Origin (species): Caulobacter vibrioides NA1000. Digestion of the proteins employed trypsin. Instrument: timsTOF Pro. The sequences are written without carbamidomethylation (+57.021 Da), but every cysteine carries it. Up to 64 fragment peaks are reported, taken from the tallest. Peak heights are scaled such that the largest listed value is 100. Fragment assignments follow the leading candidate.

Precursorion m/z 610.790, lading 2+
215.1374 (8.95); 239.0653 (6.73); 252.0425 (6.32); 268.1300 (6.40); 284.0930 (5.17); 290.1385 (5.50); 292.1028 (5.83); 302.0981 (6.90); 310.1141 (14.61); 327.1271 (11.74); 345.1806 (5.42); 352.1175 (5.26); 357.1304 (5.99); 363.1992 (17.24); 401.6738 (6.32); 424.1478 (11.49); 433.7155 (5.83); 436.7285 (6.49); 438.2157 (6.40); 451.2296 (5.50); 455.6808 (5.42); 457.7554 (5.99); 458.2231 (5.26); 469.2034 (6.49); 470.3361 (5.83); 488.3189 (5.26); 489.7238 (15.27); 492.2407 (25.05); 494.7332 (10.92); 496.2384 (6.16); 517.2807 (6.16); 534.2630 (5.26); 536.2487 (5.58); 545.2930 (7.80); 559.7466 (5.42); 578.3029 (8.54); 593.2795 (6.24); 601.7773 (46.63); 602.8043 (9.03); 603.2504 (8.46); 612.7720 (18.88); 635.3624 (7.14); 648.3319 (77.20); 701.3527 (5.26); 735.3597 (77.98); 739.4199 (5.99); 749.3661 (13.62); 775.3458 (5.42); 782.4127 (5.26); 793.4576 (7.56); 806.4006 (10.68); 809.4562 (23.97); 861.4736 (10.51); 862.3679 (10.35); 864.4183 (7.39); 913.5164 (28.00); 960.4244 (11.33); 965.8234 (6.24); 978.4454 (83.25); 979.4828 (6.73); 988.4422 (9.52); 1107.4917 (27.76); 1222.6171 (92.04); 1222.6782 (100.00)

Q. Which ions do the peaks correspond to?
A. 363.20 = y3; 492.24 = y4; 648.33 = y6; 735.36 = y7; 806.40 = y8; 978.45 = y10; 489.72 = y10^2; 1107.49 = y11; 215.14 = a2; 302.10 = internal EN[+0.9840]G

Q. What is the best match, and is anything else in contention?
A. LEN[+0.9840]GASGVETSR [90%]

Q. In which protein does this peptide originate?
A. Bifunctional uridylyltransferase/uridylyl-removing enzyme (glnD, B8GWX0), residues 60 to 71.

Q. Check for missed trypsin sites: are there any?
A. No.

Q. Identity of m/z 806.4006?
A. m/z 806.4006 = y8; the last 8 residues (ASGVETSR), charge 1+.